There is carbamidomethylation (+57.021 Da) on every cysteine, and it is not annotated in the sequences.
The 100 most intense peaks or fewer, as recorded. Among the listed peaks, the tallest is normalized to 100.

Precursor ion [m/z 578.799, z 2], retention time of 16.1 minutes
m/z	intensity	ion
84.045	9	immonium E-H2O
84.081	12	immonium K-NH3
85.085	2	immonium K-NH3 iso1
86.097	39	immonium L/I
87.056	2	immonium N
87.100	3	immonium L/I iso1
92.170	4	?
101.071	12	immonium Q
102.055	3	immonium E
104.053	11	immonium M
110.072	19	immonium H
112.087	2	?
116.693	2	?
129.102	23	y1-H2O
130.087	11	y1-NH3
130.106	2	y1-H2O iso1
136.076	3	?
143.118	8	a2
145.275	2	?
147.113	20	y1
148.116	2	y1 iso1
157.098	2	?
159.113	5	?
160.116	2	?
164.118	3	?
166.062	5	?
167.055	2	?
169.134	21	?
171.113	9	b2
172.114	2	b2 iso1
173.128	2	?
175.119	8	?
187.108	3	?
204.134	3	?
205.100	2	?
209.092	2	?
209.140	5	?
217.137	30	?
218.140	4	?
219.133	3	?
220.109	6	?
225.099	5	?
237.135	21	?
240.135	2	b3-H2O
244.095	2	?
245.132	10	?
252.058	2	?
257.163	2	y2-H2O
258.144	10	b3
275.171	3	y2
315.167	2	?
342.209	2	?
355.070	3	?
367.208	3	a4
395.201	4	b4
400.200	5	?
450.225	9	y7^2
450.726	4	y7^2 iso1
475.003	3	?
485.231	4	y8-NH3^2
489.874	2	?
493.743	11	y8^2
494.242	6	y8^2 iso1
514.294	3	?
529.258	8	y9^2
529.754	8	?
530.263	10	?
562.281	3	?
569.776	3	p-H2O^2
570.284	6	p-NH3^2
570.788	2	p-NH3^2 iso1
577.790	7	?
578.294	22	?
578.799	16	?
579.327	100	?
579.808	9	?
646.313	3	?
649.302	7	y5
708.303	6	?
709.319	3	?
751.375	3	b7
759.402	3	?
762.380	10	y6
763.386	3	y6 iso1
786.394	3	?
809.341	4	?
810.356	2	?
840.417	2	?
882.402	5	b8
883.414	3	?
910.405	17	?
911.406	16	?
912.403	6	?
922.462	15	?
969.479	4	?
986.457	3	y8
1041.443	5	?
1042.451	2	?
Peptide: VASHINEMQK
Assignment confidence: firm
Also possible: -
Mods: none; Formula: C48H81N15O16S; Intensity explained: 40%; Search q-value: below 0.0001; Observed mass: 1155.583 Da; Order not shown by the fragments: N6-E7

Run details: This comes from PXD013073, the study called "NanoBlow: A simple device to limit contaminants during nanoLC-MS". The analysed material came from Mus musculus. The sample: material: brain tryptic digest; dose: 100 ng peptide injected. Proteolysis was carried out with trypsin. Measured on Q Exactive (HCD).